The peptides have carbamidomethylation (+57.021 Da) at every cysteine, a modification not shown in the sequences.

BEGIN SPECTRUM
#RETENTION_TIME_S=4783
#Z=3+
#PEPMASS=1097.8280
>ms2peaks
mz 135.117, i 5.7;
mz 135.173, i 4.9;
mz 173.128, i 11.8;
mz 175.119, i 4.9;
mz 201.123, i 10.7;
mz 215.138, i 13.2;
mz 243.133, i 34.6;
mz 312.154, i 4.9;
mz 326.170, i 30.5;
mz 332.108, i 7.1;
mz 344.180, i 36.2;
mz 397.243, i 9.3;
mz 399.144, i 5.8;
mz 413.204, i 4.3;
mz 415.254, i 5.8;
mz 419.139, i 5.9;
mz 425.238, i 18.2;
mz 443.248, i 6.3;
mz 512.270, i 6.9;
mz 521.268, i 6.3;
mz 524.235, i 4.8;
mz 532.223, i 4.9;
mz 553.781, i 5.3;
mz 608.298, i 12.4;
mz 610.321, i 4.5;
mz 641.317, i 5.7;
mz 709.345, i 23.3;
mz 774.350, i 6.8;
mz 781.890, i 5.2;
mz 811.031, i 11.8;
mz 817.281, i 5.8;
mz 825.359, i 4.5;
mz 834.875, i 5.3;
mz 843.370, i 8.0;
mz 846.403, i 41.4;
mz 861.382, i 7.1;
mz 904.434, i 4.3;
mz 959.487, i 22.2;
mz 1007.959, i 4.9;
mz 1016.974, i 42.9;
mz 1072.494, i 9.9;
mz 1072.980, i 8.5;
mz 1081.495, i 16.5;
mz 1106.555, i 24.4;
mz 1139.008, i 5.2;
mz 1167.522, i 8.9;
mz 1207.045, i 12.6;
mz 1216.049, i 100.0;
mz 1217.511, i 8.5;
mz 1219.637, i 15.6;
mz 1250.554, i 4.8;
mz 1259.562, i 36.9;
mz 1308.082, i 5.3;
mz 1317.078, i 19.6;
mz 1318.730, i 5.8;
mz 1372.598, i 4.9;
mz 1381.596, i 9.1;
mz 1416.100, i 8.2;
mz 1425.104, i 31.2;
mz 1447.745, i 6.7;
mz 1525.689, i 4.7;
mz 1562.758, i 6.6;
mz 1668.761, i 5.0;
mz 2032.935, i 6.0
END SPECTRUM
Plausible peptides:
1. LETVSEDSPGDEPEEDDEVLFLHTSGTTSR [0.99]
Elemental formula: C137H211N35O59 | Error: +1.1 ppm | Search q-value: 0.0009 | Protein match: 2-hydroxyacyl-CoA lyase (AXG93_3114s1020, A0A176W849) | Location: 152-181 | Observed mass: 3290.462 Da
Peak identities:
- 173.128: int. TV-CO
- 175.119: y1
- 201.123: int. TV
- 215.138: a2
- 243.133: b2
- 326.170: b3-H2O
- 332.108: int. SED
- 344.180: b3
- 415.254: a4
- 419.139: int. SEDS
- 425.238: b4-H2O
- 443.248: b4
- 512.270: b5-H2O
- 521.268: y5
- 553.781: y10++
- 608.298: y6
- 610.321: y11++
- 641.317: b6-H2O
- 709.345: y7
- 774.350: b7
- 781.890: y14++
- 843.370: b8-H2O
- 846.403: y8
- 861.382: b8
- 959.487: y9
- 1007.959: y18-H2O++
- 1016.974: y18++
- 1072.494: y19-H2O++
- 1072.980: y19-NH3++
- 1081.495: y19++
- 1106.555: y10
- 1139.008: y20++
- 1167.522: y21++
- 1207.045: y22-H2O++
- 1216.049: y22++
- 1219.637: y11
- 1250.554: y23-H2O++
- 1259.562: y23++
- 1317.078: y24++
- 1372.598: y25-H2O++
- 1381.596: y25++
- 1416.100: y26-H2O++
- 1425.104: y26++
- 1447.745: y13
- 2032.935: y18

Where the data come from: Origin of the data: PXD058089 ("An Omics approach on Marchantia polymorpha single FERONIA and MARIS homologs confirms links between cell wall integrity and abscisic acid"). This one is from Marchantia polymorpha. Recorded for this sample: run type: fraction series; material: thallus with rhizoids; pooled conditions: Tak-1, Tak-2, Mpfer-1, Mpmri-1; extract: strong cation exchange fractionation; fraction: SCX fraction 5. Proteins were subjected to digestion with trypsin. Instrument and fragmentation method: Q Exactive Plus, HCD.